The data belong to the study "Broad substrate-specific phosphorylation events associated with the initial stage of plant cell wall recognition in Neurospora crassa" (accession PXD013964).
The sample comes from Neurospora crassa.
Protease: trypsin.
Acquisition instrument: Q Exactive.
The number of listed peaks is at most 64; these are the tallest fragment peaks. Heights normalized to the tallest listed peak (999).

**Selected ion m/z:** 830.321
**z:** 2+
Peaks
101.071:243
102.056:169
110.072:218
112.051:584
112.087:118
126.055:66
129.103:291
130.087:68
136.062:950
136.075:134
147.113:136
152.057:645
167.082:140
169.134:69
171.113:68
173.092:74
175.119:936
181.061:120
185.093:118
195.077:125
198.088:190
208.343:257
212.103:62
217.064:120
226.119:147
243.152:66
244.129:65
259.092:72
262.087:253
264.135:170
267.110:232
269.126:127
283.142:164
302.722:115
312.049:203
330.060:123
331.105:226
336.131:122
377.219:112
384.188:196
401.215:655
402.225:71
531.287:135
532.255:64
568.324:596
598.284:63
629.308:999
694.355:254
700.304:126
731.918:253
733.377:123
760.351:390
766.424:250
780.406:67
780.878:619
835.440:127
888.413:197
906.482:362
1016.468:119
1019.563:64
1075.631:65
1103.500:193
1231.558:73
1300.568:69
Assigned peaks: 175.12 (y1+), 401.22 (y3+), 532.26 (y4+), 629.31 (y5+), 760.35 (y6+), 888.41 (y7+), 1016.47 (y8+), 1103.50 (y9+), 1231.56 (y10+), 262.09 (b2+), 384.19 (y3-NH3+), 1300.57 (y11-H3PO4+), 198.09 (b2-CH4SO+), 331.11 (b3-H3PO4+), 101.07 (Imm-Q), 102.06 (Imm-E), 112.09 (Imm-R-NH3)
Sequences that fit:
1. M[Oxidation]NS[Phospho]QSQQMPMPER (confident, 99%)
Formula: C61H103N20O26PS3
Monoisotopic mass: 1658.6252 Da
Cleavages seen: 10 of 12
Precursor neutral mass: 1658.627 Da
Order not shown by the fragments: M1-N2, P11-E12